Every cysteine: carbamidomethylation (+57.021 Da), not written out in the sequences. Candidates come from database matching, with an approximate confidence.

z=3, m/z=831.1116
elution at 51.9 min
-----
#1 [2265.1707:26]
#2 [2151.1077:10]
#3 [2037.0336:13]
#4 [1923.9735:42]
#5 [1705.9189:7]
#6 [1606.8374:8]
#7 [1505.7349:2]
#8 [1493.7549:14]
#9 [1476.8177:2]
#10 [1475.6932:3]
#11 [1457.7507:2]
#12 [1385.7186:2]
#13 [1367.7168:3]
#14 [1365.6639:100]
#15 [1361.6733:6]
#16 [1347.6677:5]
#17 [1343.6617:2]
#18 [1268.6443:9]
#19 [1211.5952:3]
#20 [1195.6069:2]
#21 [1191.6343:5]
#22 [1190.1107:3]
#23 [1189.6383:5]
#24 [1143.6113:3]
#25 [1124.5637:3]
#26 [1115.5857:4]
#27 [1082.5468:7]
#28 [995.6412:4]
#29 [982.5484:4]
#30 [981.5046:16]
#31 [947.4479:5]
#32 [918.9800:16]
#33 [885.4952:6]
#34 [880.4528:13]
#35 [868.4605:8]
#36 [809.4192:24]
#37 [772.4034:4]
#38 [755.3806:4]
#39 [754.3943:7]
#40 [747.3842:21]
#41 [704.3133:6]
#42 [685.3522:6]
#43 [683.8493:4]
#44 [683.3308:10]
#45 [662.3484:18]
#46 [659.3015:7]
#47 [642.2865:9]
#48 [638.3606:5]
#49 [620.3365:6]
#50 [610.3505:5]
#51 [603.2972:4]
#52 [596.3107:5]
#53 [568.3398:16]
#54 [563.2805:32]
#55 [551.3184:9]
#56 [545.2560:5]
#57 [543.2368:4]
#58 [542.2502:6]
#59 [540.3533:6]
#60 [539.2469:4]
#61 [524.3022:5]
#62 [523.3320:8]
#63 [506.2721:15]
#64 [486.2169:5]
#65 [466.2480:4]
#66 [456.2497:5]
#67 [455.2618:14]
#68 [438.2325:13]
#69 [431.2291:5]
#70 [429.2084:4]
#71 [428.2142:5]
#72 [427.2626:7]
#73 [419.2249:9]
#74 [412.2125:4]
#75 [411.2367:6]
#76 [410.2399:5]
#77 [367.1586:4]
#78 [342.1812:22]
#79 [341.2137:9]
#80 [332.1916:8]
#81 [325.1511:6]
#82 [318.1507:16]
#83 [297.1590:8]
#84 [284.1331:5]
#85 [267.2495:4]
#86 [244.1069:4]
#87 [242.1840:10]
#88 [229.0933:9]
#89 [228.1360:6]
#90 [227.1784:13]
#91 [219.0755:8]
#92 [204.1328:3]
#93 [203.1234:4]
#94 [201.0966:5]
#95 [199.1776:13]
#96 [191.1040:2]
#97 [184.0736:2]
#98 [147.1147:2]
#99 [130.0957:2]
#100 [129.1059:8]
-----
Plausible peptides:
  ILNNLSMVIKPGETTAFVGSSGAGK (prob. 99%)
PTMs: none | Formula: C109H183N29O35S | Intensity explained: 67% | Backbone bonds with an ion: 21 of 24 | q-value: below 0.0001 | Residues the ladder does not order: P11-G12, G19-S20, G22-A23
Assignments: 1365.66: y15; 1923.97: y20; 563.28: y7; 2265.17: y23; 809.42: y9; 747.38: y16^2; 662.35: y8; 918.98: y19^2; 318.15: int SMV; 981.50: y11; 568.34: b5; 455.26: b4; 1493.75: y16; 880.45: y10; 227.18: b2; 438.23: b4-NH3; 199.18: a2; 2037.03: y21; 683.33: y15^2; 2151.11: y22; 242.18: int IK; 551.32: b5-NH3; 341.21: b3; 419.22: y5; 229.09: int NN; 868.46: b8-NH3; 332.19: y4; 1606.84: y17; 1082.55: y12; 1705.92: y18; 885.50: b8; 540.35: a5; 228.14: int LN; 486.22: int PGETT; 638.36: b6-NH3; 1347.67: y15-H2O; 201.10: int NN-CO; 431.23: int LSMV; 1189.64: y24^2; 429.21: int NNLS; 1124.56: y23-NH3^2; 1211.60: y13; 204.13: y2; 147.11: y1

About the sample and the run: The protease used was trypsin.